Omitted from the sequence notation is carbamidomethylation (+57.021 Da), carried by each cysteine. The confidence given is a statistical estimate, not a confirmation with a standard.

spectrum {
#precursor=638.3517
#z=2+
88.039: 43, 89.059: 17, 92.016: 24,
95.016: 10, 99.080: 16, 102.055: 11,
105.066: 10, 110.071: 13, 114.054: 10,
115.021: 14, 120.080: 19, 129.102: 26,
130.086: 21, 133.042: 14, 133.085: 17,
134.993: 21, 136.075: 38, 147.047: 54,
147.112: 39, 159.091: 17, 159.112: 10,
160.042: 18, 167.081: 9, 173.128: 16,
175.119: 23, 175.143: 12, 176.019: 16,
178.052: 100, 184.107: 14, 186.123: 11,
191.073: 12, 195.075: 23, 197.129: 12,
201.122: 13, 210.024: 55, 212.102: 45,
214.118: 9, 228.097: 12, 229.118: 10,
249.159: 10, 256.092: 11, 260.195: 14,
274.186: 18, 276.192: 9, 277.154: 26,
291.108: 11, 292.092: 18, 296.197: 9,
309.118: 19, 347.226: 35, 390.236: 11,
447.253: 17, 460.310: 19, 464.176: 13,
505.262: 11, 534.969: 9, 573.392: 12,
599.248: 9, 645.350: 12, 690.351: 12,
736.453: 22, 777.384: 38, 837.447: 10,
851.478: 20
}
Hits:
- NPNVDYLLSIK [0.99]
PTMs: none | Molecular formula: C58H94N14O18 | Intensity explained: 33% | Bonds covered: 8 of 10 | Protein match: Serine/threonine-protein kinase 31 (Stk31, Q99MW1) | Protein positions: 624-634 | Organism: Mus musculus | Neutral mass: 1274.689 Da | Order not shown by the fragments: N1-P2, N3-V4
Ion assignments: y1 at 147.112 | y2 at 260.195 | y3 at 347.226 | y4 at 460.310 | y5 at 573.392 | y6 at 736.453 | y7 at 851.478 | b2 at 212.102 | y1-18 at 129.102 | y1-17 at 130.086 | b2-17 at 195.075 | b3-17 at 309.118 | a2 at 184.107 | int YLL at 390.236 | int DYLL at 505.262 | D immonium at 88.039 | Y immonium at 136.075

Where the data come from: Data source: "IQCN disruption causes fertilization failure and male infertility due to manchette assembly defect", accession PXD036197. Material from Mus musculus was analysed. Conditions of this sample: strain: C57BL/6J; material: testis; time: 8 weeks of age; extract: calmodulin immunoprecipitation eluate. Enzymatic digestion was performed using trypsin. MS used: Q Exactive HF. Processing: isotope clusters collapsed and converted to charge 1; other peaks left as measured.